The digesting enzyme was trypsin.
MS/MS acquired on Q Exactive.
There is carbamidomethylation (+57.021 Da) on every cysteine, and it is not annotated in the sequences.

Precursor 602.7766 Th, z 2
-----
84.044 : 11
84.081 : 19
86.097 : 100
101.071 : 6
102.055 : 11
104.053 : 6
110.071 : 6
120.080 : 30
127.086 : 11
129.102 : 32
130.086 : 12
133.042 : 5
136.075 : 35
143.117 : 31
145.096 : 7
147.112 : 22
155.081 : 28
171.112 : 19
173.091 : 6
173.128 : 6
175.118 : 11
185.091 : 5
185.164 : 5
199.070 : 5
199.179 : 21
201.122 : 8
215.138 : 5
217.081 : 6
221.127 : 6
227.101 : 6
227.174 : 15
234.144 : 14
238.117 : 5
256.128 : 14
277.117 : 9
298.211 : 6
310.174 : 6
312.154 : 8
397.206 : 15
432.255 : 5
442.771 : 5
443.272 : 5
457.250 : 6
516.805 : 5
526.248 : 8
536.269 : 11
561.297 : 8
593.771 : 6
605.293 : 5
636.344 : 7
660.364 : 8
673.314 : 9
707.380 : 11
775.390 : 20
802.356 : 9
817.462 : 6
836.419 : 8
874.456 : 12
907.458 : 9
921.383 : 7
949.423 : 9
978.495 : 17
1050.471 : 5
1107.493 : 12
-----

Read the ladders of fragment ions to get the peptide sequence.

The uncharged mass of the precursor at m/z 602.7766 (2+) is 1203.539 Da.

We read the y series from the C-terminus, starting from water plus a proton (19.018):
y1 147.112: +128.094 = K
y2 234.144: +87.032 = S
y3 397.206: +163.062 = Y
y4 526.248: +129.042 = E
y5 673.314: +147.066 = F
y6 802.356: +129.042 = E
y7 949.423: +147.067 = F
y8 1050.471: +101.048 = T
y9 1107.493: +57.022 = G
From the final y ion to the full peptide (MH+): 97.05 = P

b-ion ladder, read starting at the N-terminus, from a single proton (1.007):
b2 155.081: +154.074 = possibly G + P (order not shown)
b3 256.128: +101.047 = T

Calculated mass 1203.545 Da; matched peptide PGTFEFEYSK.

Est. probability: 99%
Explained peaks: {"84.044": "imm. E-H2O", "84.081": "imm. K-NH3", "102.055": "imm. E", "120.080": "imm. F", "127.086": "a2", "129.102": "y1-H2O", "130.086": "y1-NH3", "136.075": "imm. Y", "147.112": "y1", "155.081": "b2", "234.144": "y2", "238.117": "b3-H2O", "256.128": "b3", "397.206": "y3", "526.248": "y4", "593.771": "precursor-H2O²⁺", "673.314": "y5", "802.356": "y6", "949.423": "y7", "1050.471": "y8", "1107.493": "y9"}